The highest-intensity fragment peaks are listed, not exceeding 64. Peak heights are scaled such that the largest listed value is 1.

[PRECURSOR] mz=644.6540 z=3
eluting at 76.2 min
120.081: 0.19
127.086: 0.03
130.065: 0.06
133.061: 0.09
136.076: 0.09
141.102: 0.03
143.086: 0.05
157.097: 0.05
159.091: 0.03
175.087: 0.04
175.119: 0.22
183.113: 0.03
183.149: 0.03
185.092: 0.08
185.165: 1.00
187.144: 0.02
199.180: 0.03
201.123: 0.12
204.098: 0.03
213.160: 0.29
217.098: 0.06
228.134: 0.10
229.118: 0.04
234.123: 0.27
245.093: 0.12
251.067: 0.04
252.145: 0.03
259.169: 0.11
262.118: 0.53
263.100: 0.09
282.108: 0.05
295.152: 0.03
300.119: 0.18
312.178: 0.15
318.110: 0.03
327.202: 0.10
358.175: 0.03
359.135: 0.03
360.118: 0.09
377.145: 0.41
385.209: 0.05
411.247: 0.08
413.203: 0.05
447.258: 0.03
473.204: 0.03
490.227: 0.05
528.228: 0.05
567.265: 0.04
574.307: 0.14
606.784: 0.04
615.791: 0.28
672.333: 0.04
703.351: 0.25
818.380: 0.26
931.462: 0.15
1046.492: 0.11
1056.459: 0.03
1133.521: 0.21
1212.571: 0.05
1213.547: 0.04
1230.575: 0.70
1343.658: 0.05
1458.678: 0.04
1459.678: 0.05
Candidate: VINFDLPSDIDEYVHR (0.99)
Calculated monoisotopic mass: 1930.9425 Da; Mass error: -1.2 ppm; Cleavages seen: 14 of 15; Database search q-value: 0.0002; Protein: RNA helicase (PTSG_06940, F2UF88); Measured neutral mass: 1930.940 Da; Order taken from the database: V1-I2
Peak annotations: immonium F at 120.081, immonium Y at 136.076, internal PS-CO at 157.097, y_1 at 175.119, internal PS at 185.092, a_2 at 185.165, internal DL-CO at 201.123, b_2 at 213.160, internal IN at 228.134, internal DL at 229.118, internal NF-CO at 234.123, internal NF at 262.118, internal PSD-H2O at 282.108, y_2-NH3 at 295.152, internal PSD at 300.119, y_2 at 312.178, b_3 at 327.202, internal NFD at 377.145, y_3 at 411.247, internal DLPS at 413.203, internal INFD at 490.227, internal PSDID at 528.228, y_9++ at 567.265, y_4 at 574.307, y_10-H2O++ at 606.784, y_10++ at 615.791, y_11++ at 672.333, y_5 at 703.351, y_6 at 818.380, y_7 at 931.462, y_8 at 1046.492, y_9 at 1133.521, b_11-NH3 at 1212.571, y_10-NH3 at 1213.547, y_10 at 1230.575, y_11 at 1343.658, y_12 at 1458.678, y_12 isotope at 1459.678

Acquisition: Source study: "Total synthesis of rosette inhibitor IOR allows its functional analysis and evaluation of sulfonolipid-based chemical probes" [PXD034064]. Enzymatic digestion was performed using trypsin.